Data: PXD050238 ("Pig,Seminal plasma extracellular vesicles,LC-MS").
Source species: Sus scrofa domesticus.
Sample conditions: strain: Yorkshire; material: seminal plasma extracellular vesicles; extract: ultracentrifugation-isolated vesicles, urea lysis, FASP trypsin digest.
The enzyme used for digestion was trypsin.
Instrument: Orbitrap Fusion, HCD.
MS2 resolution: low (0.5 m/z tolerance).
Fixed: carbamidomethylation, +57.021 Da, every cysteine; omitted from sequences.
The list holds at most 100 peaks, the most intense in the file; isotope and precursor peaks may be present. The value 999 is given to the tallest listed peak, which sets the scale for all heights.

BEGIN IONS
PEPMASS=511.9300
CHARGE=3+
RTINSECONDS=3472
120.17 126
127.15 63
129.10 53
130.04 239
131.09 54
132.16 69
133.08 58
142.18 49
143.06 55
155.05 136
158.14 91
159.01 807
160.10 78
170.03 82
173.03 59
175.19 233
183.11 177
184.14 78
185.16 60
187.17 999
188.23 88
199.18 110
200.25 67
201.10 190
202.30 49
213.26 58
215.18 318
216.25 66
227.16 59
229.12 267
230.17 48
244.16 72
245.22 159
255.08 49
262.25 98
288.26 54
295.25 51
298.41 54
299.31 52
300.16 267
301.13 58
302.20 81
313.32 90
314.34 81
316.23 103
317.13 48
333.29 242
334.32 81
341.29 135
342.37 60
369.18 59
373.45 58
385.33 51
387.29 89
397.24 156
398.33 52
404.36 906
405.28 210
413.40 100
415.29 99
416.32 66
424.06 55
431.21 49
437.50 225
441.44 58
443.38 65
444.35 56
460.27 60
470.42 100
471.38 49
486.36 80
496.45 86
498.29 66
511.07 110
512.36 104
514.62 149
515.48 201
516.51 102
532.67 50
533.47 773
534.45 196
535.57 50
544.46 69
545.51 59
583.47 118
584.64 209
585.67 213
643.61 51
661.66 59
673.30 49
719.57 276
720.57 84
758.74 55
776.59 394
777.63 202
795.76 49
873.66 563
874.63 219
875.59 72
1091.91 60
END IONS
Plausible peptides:
1) TLVEAFPGWEAASR | 0.99
Precursor mass error: +3.8 ppm
Matched intensity: 55%
Cleavages seen: 11 of 13
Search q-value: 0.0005
Measured neutral mass: 1532.768 Da
Order not fixed by the main ion series: T1-L2, V3-E4
Fragment ions: 175.19 (y1); 262.25 (y2); 333.29 (y3); 404.36 (y4); 533.47 (y5); 719.57 (y6); 776.59 (y7); 873.66 (y8); 437.50 (y8++); 215.18 (b2); 443.38 (b4); 514.62 (b5); 661.66 (b6); 245.22 (y2-NH3); 316.23 (y3-NH3); 387.29 (y4-NH3); 515.48 (y5-H2O); 496.45 (b5-H2O); 187.17 (a2); 120.17 (immonium F); 159.01 (immonium W); 405.28 (y4 13C); 534.45 (y5 13C); 720.57 (y6 13C); 777.63 (y7 13C); 874.63 (y8 13C)